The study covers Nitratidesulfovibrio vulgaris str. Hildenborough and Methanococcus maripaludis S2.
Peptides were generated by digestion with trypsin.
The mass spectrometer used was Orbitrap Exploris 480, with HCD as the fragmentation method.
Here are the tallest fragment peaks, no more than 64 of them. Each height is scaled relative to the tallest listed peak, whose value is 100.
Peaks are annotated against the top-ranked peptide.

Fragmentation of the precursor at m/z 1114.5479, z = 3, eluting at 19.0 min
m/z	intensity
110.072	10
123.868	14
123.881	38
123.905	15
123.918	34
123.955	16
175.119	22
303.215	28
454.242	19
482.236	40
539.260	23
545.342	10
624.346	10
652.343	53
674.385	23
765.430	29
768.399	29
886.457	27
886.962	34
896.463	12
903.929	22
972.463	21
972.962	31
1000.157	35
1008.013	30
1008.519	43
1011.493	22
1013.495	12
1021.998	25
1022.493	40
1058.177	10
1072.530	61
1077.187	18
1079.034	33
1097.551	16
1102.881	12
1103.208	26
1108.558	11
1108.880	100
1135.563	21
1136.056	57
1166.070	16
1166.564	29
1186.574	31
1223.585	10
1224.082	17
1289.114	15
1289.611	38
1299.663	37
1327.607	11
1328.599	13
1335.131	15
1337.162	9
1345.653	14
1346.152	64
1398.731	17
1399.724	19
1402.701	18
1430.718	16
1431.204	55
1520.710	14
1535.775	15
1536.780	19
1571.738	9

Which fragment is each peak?
175.12 y1 +R | 303.22 y2 +K | 545.34 y4 +IE | 674.39 y5 +E | 1072.53 y9 | 1186.57 y10 +N | 1299.66 y11 +L | 1398.73 y12 +V | 1535.78 y13 +H | 768.40 y13(2+) | 886.46 y15(2+) +HV | 1008.01 y17(2+) +KD | 1166.07 y20(2+) +NSD | 1223.59 y21(2+) +D | 1289.11 y22(2+) +M | 1345.65 y23(2+) +I | 1430.72 y25(2+) +GI | 482.24 b5 | 539.26 b6 +G | 652.34 b7 +I | 765.43 b8 +I | 896.46 b9 +M | 1011.49 b10 +D | 1327.61 b13 +NSD | 903.93 b17(2+) | 972.46 b18(2+) +H | 1022.00 b19(2+) +V | 1135.56 b21(2+) +LN | 1013.50 b19-NH3(2+) | 454.24 a5 | 624.35 a7 | 1108.56 precursor-H2O(3+) | 1108.88 precursor-NH3(3+) | 110.07 H immonium | 886.96 y15(2+)+i | 972.96 b18(2+)+i | 1008.52 y17(2+)+i | 1022.49 b19(2+)+i | 1166.56 y20(2+)+i | 1224.08 y21(2+)+i | 1289.61 y22(2+)+i | 1328.60 b13+i | 1399.72 y12+i | 1536.78 y13+i

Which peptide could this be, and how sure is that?
* IGSSHGIIMDNSDKDHVHVLNPGEDEIEKR | 99%

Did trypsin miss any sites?
Missed cleavage count: 2; located after K14 and K29.

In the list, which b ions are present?
b5, b6, b7, b8, b9, b10, b13, b17, b18, b19 and b21.

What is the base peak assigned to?
m/z 1108.880 corresponds to precursor-NH3(3+), i.e. the whole peptide after loss of ammonia.

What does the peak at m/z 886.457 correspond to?
It is y15(2+) at m/z 886.457: the last 15 residues (HVHVLNPGEDEIEKR), charge 2+.